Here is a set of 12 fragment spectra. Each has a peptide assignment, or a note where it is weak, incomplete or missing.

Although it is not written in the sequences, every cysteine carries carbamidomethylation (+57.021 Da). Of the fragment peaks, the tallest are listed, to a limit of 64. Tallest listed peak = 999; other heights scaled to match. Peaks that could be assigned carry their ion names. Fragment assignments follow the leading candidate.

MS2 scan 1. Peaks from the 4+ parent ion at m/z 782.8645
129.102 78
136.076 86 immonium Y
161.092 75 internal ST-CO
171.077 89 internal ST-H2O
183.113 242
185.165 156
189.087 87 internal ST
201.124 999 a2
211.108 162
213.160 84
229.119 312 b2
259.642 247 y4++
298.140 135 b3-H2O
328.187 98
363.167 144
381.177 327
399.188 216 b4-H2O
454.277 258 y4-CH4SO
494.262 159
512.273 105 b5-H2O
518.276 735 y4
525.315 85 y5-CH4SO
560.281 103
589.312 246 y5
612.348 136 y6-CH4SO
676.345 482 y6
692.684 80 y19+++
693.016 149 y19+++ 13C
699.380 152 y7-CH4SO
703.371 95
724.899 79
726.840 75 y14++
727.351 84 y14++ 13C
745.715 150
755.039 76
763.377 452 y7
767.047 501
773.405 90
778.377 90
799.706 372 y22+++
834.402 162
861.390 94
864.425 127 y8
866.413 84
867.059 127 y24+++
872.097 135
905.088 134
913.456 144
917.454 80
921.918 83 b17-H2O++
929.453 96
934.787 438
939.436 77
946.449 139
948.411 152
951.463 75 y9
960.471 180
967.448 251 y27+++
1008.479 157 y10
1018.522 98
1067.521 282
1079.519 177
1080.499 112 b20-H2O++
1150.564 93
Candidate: EVSTLSDPGS[+79.9663]PRRDVPSPYGSTSSAPVM[+15.9949]R [weak, 55%]; alternatively EVSTLSDPGSPRRDVPS[+79.9663]PYGSTSSAPVM[+15.9949]R [very weak, 15%]; alternatively EVS[+79.9663]TLSDPGSPRRDVPSPYGSTSSAPVM[+15.9949]R [very weak, 10%]; alternatively EVSTLS[+79.9663]DPGSPRRDVPSPYGSTSSAPVM[+15.9949]R [very weak, 10%]
Too few site-determining ions to place the modification firmly.
Measured neutral mass: 3127.429 Da

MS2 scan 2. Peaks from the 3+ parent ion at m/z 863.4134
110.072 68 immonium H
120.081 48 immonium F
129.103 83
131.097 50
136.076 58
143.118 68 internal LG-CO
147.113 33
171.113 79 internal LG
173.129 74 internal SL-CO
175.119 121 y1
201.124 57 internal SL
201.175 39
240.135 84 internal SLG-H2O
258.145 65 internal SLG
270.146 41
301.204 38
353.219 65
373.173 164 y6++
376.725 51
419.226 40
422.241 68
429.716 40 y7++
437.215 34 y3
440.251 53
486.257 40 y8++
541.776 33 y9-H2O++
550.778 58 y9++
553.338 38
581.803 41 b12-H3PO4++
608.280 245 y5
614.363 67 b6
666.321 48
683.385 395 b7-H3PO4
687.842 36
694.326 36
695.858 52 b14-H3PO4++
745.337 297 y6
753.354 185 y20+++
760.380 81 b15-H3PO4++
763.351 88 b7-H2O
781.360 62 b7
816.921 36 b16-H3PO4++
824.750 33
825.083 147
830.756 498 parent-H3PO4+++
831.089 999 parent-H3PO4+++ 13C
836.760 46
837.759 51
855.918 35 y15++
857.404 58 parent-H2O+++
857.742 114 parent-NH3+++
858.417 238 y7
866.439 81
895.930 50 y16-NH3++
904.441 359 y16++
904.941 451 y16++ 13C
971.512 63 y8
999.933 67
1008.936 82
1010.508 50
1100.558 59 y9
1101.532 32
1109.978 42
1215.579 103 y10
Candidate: RSSLGLS[+79.9663]PPGNNLDELLHGNFDR [moderate, 70%]; alternatively RSS[+79.9663]LGLSPPGNNLDELLHGNFDR [very weak, 15%]; alternatively RS[+79.9663]SLGLSPPGNNLDELLHGNFDR [very weak, 15%]
Too few site-determining ions to place the modification firmly.
Protein: RAF-like serine/threonine-protein kinase 24 (RAF24, O64768) | Measured neutral mass: 2587.218 Da

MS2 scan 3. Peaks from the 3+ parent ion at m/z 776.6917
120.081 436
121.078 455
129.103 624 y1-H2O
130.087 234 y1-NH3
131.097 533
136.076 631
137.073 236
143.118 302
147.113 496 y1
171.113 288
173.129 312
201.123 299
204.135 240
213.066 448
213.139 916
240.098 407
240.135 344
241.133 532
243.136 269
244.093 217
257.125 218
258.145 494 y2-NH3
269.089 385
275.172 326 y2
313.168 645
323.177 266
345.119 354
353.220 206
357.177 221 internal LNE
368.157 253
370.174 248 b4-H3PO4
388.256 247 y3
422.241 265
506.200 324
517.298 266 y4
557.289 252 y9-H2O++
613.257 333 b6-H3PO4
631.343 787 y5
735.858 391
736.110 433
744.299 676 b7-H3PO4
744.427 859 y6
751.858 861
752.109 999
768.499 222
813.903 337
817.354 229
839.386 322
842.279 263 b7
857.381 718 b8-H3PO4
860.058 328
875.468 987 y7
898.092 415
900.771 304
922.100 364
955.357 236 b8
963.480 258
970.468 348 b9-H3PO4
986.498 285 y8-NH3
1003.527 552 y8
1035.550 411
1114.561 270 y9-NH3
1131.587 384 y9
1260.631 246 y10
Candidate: S[+79.9663]NSVDQMLLEQQMLNELQK [moderate, 80%]; alternatively SNS[+79.9663]VDQMLLEQQMLNELQK [very weak, 20%]
Too few site-determining ions to place the modification firmly.
Measured neutral mass: 2327.053 Da

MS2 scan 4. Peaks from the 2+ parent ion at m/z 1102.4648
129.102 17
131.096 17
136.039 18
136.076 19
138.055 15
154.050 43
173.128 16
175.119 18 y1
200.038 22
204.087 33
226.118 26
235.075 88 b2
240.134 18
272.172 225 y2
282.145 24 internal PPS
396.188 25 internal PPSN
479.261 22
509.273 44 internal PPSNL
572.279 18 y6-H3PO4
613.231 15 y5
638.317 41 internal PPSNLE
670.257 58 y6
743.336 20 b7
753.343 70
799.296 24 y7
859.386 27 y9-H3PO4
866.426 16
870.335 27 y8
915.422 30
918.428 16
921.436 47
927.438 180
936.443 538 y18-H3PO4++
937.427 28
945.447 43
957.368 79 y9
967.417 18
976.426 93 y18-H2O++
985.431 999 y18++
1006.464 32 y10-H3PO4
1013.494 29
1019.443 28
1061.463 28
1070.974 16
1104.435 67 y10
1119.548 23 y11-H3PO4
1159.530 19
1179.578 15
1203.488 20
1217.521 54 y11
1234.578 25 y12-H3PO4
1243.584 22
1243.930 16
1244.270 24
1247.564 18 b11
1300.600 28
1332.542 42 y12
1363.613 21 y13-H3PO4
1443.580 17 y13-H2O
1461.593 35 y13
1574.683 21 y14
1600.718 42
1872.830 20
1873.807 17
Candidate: SM[+15.9949]PPSNLEDLFSAEGSSS[+79.9663]PR [moderate, 80%]; alternatively SM[+15.9949]PPSNLEDLFSAEGS[+79.9663]SSPR [very weak, 10%]; alternatively SM[+15.9949]PPSNLEDLFSAEGSS[+79.9663]SPR [very weak, 10%]
Too few site-determining ions to place the modification firmly.
Protein: Zinc finger CCCH domain-containing protein 30 (At2g41900, P93755) | Measured neutral mass: 2202.915 Da

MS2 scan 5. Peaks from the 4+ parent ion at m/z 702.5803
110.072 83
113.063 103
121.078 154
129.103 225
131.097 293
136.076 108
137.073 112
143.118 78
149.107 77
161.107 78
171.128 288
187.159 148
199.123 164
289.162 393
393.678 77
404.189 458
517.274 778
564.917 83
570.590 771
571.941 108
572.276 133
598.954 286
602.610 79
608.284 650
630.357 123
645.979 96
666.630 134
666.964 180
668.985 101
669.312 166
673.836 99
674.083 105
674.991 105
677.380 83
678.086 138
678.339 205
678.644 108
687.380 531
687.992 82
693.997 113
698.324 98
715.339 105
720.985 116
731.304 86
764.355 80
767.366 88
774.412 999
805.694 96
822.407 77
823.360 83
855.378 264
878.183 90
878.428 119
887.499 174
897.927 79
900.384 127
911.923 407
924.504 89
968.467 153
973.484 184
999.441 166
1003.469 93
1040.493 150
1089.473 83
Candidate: unidentified
Measured neutral mass: 2806.292 Da

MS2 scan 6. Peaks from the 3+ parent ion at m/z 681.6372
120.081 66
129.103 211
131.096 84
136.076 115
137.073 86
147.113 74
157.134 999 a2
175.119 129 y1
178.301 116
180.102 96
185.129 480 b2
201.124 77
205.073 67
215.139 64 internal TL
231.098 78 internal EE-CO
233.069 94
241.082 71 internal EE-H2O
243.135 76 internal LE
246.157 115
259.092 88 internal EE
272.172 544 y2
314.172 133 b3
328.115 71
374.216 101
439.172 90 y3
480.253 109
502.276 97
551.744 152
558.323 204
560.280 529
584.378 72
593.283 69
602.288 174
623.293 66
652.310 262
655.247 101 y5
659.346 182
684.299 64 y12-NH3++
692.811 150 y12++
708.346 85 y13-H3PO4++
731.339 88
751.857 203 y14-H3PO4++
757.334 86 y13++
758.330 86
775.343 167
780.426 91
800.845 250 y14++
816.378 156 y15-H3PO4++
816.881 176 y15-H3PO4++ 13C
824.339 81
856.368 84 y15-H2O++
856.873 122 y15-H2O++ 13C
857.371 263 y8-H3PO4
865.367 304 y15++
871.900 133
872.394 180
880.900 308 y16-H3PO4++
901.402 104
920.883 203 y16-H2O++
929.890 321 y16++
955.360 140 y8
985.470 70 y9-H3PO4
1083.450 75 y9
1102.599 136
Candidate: ALEESESTLKANDTDS[+79.9663]PR [strong, 95%]
Formula: C79H132N23O38P | Monoisotopic mass: 2041.8841 Da | Protein: Protein WEAK CHLOROPLAST MOVEMENT UNDER BLUE LIGHT 1 (WEB1, O48724) | Measured neutral mass: 2041.890 Da | Residues the ladder does not order: A1-L2, S7-L9, A11-D13, T14-D15

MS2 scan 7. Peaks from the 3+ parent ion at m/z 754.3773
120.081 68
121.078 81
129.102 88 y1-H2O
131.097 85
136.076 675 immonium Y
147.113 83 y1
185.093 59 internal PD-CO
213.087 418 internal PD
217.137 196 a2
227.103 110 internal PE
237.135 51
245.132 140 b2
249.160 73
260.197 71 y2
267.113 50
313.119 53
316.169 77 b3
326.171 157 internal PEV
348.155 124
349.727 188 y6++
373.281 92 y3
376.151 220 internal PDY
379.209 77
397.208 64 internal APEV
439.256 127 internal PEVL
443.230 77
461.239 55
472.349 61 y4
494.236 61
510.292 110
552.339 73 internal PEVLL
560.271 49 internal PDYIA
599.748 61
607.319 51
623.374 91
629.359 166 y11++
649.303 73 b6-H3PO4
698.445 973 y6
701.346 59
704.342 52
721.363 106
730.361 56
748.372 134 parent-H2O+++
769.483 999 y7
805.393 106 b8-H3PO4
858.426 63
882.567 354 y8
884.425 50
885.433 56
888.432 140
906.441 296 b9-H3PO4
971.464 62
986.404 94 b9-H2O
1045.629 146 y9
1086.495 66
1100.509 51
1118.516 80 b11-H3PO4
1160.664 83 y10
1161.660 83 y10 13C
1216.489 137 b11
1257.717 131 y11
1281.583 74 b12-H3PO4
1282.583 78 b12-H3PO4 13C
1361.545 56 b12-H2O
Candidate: MLAYS[+79.9663]TVGTPDYIAPEVLLK [weak, 60%]; alternatively MLAYST[+79.9663]VGTPDYIAPEVLLK [very weak, 35%]
Too few site-determining ions to place the modification firmly.
Measured neutral mass: 2260.110 Da

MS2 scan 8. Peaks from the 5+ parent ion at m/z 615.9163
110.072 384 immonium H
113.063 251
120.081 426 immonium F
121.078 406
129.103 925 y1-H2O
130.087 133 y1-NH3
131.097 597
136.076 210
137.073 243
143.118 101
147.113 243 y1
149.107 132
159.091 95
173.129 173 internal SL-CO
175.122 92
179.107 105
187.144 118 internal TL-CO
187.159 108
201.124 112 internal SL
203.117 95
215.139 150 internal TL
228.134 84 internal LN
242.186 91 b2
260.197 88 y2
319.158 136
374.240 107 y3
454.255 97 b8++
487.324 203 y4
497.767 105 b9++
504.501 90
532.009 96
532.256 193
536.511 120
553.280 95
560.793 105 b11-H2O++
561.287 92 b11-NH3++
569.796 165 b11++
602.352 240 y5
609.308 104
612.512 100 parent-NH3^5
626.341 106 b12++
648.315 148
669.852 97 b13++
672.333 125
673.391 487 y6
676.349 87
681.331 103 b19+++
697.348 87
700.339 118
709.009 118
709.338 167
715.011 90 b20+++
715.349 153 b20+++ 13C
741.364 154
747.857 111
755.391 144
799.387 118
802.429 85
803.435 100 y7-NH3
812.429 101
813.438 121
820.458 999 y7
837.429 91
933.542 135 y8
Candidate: KLEIATHNSGSLSSS[+79.9663]PKSHTLFADLNIK [moderate, 65%]; alternatively KLEIATHNSGSLSS[+79.9663]SPKSHTLFADLNIK [very weak, 15%]; alternatively KLEIATHNSGSLSSSPKS[+79.9663]HTLFADLNIK [very weak, 10%]
Too few site-determining ions to place the modification firmly.
Protein: MA3 DOMAIN-CONTAINING TRANSLATION REGULATORY FACTOR 1 (MRF1, Q94BR1) | Measured neutral mass: 3074.545 Da

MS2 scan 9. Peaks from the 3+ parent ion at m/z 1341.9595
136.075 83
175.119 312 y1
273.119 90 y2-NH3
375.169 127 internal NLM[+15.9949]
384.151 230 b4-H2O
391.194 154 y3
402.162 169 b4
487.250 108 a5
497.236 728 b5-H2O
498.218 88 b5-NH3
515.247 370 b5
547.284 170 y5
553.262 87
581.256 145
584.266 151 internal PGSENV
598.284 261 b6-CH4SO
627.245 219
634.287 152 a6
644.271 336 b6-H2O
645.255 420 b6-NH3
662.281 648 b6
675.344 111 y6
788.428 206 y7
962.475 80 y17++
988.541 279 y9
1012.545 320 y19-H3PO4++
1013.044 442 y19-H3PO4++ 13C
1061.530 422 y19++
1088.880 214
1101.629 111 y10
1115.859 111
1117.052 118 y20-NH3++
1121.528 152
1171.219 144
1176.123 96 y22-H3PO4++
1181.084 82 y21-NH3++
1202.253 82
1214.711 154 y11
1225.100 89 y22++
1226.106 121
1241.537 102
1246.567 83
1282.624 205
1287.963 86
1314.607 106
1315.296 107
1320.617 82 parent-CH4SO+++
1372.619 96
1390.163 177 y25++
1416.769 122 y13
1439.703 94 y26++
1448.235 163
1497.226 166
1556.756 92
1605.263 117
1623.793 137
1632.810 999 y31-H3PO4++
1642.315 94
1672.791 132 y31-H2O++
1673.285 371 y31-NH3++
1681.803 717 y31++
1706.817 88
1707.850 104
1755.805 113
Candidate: ESANLM[+15.9949]PGSENVSENAQQPTRS[+79.9663]PSSDLLSILQGVTDR [moderate, 70%]; alternatively ESANLM[+15.9949]PGSENVSENAQQPTRSPS[+79.9663]SDLLSILQGVTDR [very weak, 20%]
Too few site-determining ions to place the modification firmly.
Protein: Protein ESSENTIAL FOR POTEXVIRUS ACCUMULATION 1 (EXA1, Q9FMM3) | Measured neutral mass: 4022.857 Da

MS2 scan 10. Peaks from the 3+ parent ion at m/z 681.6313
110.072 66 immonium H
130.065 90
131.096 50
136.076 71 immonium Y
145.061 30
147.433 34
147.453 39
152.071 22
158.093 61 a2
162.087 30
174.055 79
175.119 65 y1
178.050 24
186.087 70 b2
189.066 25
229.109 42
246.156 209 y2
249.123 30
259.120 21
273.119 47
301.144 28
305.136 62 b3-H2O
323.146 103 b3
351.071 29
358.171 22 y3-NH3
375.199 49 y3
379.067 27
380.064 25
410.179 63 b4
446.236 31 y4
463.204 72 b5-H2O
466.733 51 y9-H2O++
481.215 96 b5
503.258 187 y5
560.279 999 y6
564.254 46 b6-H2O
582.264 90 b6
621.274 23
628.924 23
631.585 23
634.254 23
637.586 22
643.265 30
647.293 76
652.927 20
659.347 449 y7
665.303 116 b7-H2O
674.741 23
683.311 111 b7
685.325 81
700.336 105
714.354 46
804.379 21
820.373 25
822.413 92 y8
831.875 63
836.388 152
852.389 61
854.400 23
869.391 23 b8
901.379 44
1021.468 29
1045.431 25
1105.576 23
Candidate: NAHSATTWS[+79.9663]GQYVGGAEAR [very strong, 99%]
Formula: C83H124N27O32P | Monoisotopic mass: 2041.8643 Da | Measured neutral mass: 2041.872 Da | Residues the ladder does not order: N1-A2, S9-Q11

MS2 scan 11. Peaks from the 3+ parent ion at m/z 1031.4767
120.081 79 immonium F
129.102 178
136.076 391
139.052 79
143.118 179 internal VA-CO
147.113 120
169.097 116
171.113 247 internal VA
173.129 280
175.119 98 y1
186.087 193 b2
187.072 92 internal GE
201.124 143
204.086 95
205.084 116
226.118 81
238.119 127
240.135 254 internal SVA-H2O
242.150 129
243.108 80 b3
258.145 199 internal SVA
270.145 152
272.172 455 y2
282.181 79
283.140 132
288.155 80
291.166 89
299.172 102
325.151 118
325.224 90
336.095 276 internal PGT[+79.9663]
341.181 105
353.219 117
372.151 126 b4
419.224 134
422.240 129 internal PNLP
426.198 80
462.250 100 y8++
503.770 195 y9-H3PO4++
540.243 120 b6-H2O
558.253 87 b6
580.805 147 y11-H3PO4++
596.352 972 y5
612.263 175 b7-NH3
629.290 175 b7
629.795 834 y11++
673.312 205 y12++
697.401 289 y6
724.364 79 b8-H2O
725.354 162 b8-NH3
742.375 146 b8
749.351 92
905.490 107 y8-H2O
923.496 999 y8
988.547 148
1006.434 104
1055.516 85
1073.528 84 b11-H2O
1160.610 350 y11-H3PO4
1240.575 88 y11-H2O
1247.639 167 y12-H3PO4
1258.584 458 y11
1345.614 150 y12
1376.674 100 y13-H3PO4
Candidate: NAGESVAITTFGQVDQESPGT[+79.9663]PETPNLPR [very strong, 99%]
Formula: C128H203N36O51P | Monoisotopic mass: 3091.4136 Da | Protein: Protein CHUP1, chloroplastic (CHUP1, Q9LI74) | Measured neutral mass: 3091.408 Da | Residues the ladder does not order: N1-A2, S5-V6, T9-E17, P19-T21, P22-E23, P25-L27

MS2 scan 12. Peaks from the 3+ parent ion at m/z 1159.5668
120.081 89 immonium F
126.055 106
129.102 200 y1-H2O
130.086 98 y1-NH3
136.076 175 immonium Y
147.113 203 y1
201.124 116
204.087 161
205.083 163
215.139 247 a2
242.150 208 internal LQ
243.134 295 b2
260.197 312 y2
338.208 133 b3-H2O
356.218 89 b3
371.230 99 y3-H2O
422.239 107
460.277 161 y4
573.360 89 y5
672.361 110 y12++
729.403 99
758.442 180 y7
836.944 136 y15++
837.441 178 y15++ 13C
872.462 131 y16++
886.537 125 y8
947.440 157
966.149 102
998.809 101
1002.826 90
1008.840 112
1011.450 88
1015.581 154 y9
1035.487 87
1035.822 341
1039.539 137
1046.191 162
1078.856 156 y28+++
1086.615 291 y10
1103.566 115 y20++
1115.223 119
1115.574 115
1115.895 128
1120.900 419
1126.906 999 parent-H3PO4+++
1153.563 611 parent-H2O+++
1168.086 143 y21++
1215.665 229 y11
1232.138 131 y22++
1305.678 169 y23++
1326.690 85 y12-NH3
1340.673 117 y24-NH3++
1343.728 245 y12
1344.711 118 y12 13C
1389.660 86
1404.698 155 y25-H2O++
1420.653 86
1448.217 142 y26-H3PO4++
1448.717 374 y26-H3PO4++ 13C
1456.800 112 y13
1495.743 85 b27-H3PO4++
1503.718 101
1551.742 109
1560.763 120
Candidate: EILQS[+79.9663]ESFKEEGYLASELQEAEKNALAELK [weak, 50%]; alternatively EILQSES[+79.9663]FKEEGYLASELQEAEKNALAELK [weak, 50%]
Too few site-determining ions to place the modification firmly.
Protein: Patellin-2 (PATL2, Q56ZI2) | Measured neutral mass: 3475.679 Da

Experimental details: The sample was prepared from Arabidopsis thaliana. The spectra were recorded on Orbitrap Fusion Lumos.